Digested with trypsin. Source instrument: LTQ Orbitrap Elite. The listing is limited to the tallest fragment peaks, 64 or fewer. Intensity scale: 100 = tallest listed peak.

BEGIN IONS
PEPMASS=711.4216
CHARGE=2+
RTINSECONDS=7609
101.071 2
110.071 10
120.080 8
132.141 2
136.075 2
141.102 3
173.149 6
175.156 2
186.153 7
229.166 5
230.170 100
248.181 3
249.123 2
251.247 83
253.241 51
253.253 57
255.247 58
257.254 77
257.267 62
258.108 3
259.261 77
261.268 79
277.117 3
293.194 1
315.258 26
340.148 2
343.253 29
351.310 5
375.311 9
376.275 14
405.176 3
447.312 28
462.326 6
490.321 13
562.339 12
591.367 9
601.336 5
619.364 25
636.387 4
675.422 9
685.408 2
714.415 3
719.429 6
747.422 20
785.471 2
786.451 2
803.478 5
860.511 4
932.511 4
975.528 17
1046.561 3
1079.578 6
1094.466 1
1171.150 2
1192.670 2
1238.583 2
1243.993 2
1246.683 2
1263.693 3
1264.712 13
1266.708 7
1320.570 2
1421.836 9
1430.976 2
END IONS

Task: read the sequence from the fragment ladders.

A precursor at m/z 711.4216 with charge 2+ means a neutral mass of 1420.829 Da.

y ladder from the C-terminus, baseline water + proton = 19.018:
y1 376.275: +357.257 = K(+229.16)
y2 447.312: +71.037 = A
y3 562.339: +115.027 = D
y4 675.422: +113.083 = L/I
y5 803.478: +128.056 = Q
From the last y ion to the intact peptide (MH+): 618.36 = an open gap

b-ion series, N-terminus onward, starting at 1.007 (a proton):
b1 343.253: +342.246 = L/I with the terminal +229.16
b2 490.321: +147.068 = F
b3 619.364: +129.043 = E
b4 747.422: +128.058 = Q
b5 860.511: +113.089 = L/I
b6 975.528: +115.017 = D
b7 1046.561: +71.033 = A
What is left from the last b ion to MH+ less water: 357.26 = K(+229.16)

It matches [TMT6plex]-LFEQIDAK[TMT6plex], which is 1420.833 Da by calculation. These steps cannot tell L from I.

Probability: 99%
Assignments: Q immonium at 101.07, F immonium at 120.08, cleaved tag at 230.17, a1 at 315.26, b1 at 343.25, y1 at 376.28, int FEQ at 405.18, y2 at 447.31, a2 at 462.33, b2 at 490.32, y3 at 562.34, a3 at 591.37, b3 at 619.36, y4 at 675.42, a4 at 719.43, b4 at 747.42, y5-H2O at 785.47, y5-NH3 at 786.45, y5 at 803.48, b5 at 860.51, b6 at 975.53, b7 at 1046.56, p at 1421.84